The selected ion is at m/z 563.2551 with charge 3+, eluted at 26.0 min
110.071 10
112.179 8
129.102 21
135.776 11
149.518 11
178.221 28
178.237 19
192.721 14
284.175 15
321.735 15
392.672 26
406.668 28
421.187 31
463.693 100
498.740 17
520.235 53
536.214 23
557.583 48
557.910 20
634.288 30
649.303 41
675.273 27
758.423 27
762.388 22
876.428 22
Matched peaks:
110.071  immonium H
129.102  y1-H2O
406.668  b6++
421.187  y3
463.693  b7++
498.740  y8-NH3++
520.235  b8++
536.214  y4
557.583  p-NH3+++
634.288  b10++
649.303  y5
675.273  b5
762.388  y6
876.428  y7
Proposed sequence: RC[Carbamidomethyl]PTC[Carbamidomethyl]HNIIDNC[Carbamidomethyl]K
Reliability: confident, 99%
PTMs: carbamidomethylation on C2, carbamidomethylation on C5 and carbamidomethylation on C12
Molecular formula: C66H110N24O22S3
Monoisotopic mass: 1686.7389 Da
Precursor mass error: +2.7 ppm
Share of listed intensity explained: 71%
Bonds covered: 6 of 12
Precursor neutral mass: 1686.743 Da

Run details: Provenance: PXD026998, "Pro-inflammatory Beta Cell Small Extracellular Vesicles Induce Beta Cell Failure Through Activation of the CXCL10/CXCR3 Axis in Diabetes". Source species: Mus musculus. The study examines how small extracellular vesicles released by pancreatic beta cells exposed to pro-inflammatory cytokines affect beta-cell function and islet inflammation. Proteomics compared small EVs from cytokine-treated and untreated MIN6 mouse beta cells. Recorded for this sample: strain: MIN6; material: small extracellular vesicles from beta cells; treatment: pro-inflammatory cytokines. Digestion enzyme: trypsin. Instrument and fragmentation method: Orbitrap Fusion Lumos, HCD.